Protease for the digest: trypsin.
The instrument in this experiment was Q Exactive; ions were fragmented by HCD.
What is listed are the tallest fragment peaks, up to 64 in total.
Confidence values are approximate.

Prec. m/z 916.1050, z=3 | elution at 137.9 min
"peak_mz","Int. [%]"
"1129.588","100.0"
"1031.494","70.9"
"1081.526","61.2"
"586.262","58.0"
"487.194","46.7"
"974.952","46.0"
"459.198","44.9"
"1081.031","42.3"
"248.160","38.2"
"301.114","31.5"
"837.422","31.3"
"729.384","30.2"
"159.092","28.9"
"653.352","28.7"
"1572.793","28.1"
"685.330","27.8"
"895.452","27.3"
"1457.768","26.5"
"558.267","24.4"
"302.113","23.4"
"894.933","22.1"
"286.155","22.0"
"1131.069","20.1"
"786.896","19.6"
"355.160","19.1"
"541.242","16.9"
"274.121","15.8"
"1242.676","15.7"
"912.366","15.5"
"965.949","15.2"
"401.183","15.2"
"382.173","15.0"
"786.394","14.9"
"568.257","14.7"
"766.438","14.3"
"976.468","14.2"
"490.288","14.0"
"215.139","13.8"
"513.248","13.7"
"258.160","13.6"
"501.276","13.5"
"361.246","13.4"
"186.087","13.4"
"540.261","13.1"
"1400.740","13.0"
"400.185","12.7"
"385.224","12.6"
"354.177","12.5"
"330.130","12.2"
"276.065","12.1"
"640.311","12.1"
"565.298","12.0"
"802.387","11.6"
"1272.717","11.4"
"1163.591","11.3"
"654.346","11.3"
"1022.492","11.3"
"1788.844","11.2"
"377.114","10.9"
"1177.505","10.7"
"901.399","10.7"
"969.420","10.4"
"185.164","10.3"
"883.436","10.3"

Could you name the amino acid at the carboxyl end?
Lysine (K).

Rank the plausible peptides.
{"GGADWVVLC[Carbamidomethyl]DTN[Deamidated]GGTLPHEIYEITK": "very strong, 99%"}

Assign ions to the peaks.
1129.588 (y9); 1031.494 (y18²⁺); 1081.526 (y19²⁺ iso1); 586.262 (b6); 487.194 (b5); 974.952 (y17²⁺); 459.198 (a5); 1081.031 (y19²⁺); 248.160 (y2); 301.114 (b4); 837.422 (y15²⁺); 729.384 (y13²⁺); 159.092 (immonium W); 653.352 (y5); 1572.793 (y14); 685.330 (b7); 1457.768 (y13); 558.267 (a6); 302.113 (int(DW)); 894.933 (y16²⁺); 286.155 (int(WV)); 786.896 (y14²⁺); 274.121 (int(LC[Carbamidomethyl])); 1242.676 (y10); 965.949 (y17-H2O²⁺); 401.183 (int(DWV)); 568.257 (b6-H2O); 766.438 (y6); 490.288 (y4); 215.139 (int(TL)); 258.160 (int(WV-CO)); 361.246 (y3); 186.087 (b3); 1400.740 (y12); 385.224 (int(WVV)); 276.065 (int(C[Carbamidomethyl]D)); 640.311 (int(PHEIY)); 565.298 (y9²⁺); 1022.492 (y18-H2O²⁺); 377.114 (int(C[Carbamidomethyl]DT))

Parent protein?
(R)-citramalate synthase (cimA, O66682), residues 169 to 193.